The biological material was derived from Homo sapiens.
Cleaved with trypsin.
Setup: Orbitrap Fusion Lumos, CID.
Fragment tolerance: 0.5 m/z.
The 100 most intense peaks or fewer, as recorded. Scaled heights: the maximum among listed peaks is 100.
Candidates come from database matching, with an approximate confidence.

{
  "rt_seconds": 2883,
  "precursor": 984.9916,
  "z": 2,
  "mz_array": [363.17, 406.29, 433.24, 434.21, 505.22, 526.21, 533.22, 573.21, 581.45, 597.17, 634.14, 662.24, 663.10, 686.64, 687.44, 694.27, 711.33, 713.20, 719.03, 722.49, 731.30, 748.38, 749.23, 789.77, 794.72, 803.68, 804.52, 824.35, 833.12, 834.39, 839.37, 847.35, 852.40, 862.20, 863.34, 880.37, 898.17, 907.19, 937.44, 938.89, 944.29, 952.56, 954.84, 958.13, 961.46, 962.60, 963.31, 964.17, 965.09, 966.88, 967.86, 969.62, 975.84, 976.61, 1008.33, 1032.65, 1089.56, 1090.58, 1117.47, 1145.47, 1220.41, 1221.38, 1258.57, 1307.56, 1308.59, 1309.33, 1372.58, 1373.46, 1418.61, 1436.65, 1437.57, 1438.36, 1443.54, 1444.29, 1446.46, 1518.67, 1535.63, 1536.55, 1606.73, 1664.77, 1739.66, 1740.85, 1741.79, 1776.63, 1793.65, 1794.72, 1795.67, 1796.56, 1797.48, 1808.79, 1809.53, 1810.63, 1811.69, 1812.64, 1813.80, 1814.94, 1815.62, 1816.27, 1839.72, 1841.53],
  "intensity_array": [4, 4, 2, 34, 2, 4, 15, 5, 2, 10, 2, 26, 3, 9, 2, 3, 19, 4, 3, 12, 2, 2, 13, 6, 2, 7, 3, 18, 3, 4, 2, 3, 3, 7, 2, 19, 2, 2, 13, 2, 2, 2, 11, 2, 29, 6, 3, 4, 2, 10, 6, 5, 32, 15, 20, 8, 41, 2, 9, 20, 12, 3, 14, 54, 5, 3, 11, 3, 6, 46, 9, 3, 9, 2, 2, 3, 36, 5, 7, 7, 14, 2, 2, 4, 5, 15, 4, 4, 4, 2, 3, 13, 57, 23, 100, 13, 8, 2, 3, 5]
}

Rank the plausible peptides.
[TMTpro]-EVESMGAHLNAYSTR - confident

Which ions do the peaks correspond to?
ion	m/z
y12	1307.56
y13	1436.65
y10	1089.56
y14	1535.63
b1	434.21
precursor-H2O^2	975.84
y8	961.46
b3	662.24
b8	1145.47
b7	1008.33
b5	880.37
y6	711.33
y7	824.35
b2	533.22
b14	1794.72
b9	1258.57
b4	749.23
b6	937.44
y11	1220.41
b11^2	722.49
b10	1372.58
y5	597.17
b11	1443.54
a8	1117.47
y13 M+1	1437.57
b12	1606.73
y13-H2O	1418.61
y8 M+1	962.60
y12 M+1	1308.59
y14 M+1	1536.55
a1	406.29
b14 M+1	1795.67
y4	526.21
y3	363.17
b3 M+1	663.10
y6-NH3	694.27
a5	852.40
b10 M+1	1373.46
y11 M+1	1221.38
y14-NH3	1518.67
b4-H2O	731.30
y10 M+1	1090.58
a2	505.22

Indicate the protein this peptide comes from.
Cytochrome b-c1 complex subunit 1, mitochondrial (UQCRC1, P31930), residues 112 to 126.

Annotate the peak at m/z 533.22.
The peak at m/z 533.22 comes from b2, that is, the first 2 residues (EV), charge 1+.

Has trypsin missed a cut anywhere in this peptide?
No site was missed.